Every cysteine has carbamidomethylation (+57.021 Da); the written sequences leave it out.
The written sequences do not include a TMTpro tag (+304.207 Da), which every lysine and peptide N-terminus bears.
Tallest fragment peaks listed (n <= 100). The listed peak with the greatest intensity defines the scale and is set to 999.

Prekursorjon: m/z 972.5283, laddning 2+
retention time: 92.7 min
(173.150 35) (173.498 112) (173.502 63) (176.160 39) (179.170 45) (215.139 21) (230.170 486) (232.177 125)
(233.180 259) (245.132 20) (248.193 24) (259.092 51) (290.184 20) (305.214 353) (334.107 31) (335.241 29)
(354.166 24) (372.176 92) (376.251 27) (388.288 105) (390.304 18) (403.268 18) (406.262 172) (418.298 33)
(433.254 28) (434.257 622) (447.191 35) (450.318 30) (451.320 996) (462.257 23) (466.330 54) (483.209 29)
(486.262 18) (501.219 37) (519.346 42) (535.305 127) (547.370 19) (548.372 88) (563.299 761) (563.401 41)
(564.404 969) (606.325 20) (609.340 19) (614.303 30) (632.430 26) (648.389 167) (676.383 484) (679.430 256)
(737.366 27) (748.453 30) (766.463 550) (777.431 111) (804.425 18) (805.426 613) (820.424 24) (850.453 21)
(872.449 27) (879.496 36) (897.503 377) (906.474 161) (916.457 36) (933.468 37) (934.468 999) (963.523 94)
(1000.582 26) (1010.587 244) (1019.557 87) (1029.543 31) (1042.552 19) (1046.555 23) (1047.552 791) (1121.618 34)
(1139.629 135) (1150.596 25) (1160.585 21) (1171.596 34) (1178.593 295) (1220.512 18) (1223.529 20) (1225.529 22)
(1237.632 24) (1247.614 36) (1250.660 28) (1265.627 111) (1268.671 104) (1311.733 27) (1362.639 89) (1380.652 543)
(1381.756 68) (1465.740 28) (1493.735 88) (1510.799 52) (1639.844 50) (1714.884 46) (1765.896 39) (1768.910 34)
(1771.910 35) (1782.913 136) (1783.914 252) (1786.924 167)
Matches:
1. EELEELMSDIK, 0.99
Mods: only the fixed ones
Precursor mass error: +0.1 ppm
Matched intensity: 78%
Protein match: Syntaxin-1A (Stx1a, P32851)
Protein positions: 73-83
Protein's organism: Rattus norvegicus
Ions assigned: 245.132: LM internal, 259.092: EE internal, 305.214: intact tag, 334.107: MSD internal, 354.166: ELE-H2O internal, 372.176: ELE internal, 406.262: a1, 434.257: b1, 447.191: LMSD internal, 451.320: y1, 501.219: ELEE internal, 535.305: a2, 563.299: b2, 564.404: y2, 648.389: a3, 676.383: b3, 679.430: y3, 748.453: y4-H2O, 766.463: y4, 777.431: a4, 805.426: b4, 879.496: y5-H2O, 897.503: y5, 906.474: a5, 916.457: b5-H2O, 934.468: b5, 963.523: parent-H2O++, 1010.587: y6, 1019.557: a6, 1029.543: b6-H2O, 1047.552: b6, 1121.618: y7-H2O, 1139.629: y7, 1150.596: a7, 1160.585: b7-H2O, 1178.593: b7, 1237.632: a8, 1247.614: b8-H2O, 1250.660: y8-H2O, 1265.627: b8, 1268.671: y8, 1362.639: b9-H2O, 1380.652: b9, 1381.756: y9, 1465.740: a10, 1493.735: b10, 1510.799: y10

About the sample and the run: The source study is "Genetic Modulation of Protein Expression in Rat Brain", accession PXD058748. Sample origin: Rattus norvegicus. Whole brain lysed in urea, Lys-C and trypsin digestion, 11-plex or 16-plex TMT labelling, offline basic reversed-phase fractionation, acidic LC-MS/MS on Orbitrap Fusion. Sample details: material: whole brain. Digestion protease: trypsin. Instrument: Orbitrap Fusion; fragmentation: HCD.